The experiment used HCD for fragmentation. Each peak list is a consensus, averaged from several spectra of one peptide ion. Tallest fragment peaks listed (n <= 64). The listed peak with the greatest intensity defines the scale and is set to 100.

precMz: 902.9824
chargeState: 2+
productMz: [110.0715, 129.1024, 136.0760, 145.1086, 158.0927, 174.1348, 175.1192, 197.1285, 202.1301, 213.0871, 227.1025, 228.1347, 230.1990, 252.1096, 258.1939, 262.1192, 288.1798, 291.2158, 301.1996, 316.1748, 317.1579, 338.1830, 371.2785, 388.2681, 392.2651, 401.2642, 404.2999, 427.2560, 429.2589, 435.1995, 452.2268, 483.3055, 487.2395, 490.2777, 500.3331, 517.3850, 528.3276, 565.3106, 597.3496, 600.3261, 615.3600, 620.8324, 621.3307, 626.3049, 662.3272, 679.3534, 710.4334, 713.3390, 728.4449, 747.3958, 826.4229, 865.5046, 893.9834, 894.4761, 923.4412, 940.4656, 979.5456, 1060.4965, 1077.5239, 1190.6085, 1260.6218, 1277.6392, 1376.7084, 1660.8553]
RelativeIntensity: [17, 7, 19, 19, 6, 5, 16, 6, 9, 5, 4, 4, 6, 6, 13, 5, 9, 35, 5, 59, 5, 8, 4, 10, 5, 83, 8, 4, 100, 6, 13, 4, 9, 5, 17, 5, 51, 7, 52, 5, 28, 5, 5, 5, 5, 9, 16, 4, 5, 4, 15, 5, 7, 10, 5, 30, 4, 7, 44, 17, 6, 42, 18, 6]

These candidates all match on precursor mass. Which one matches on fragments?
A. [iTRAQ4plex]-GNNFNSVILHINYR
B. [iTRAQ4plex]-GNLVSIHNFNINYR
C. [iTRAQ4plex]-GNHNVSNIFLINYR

Candidate B: [iTRAQ4plex]-GNLVSIHNFNINYR.

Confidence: 99%
Peaks accounted for:
429.2589,b3
401.2642,a3
316.1748,b2
597.3496,b5-H2O
528.3276,b4
1077.5239,y8
1277.6392,y10
940.4656,y7
615.3600,b5
136.0760,imm Y
145.1086,whole tag
1376.7084,y11
500.3331,a4
110.0715,imm H
1190.6085,y9
175.1192,y1
710.4334,b6-H2O
826.4229,y6
452.2268,y3
894.4761,precursor-NH3++
202.1301,b1
288.1798,a2
679.3534,y5
338.1830,y2
565.3106,y4
1060.4965,y8-NH3
893.9834,precursor-H2O++
435.1995,y3-NH3
1260.6218,y10-NH3
252.1096,internal-HN
158.0927,y1-NH3
662.3272,y5-NH3
621.3307,b10++ iso1
865.5046,b7
174.1348,a1
620.8324,b10++
262.1192,internal-NF
490.2777,b8++
728.4449,b6
923.4412,y7-NH3
228.1347,internal-NL
979.5456,b8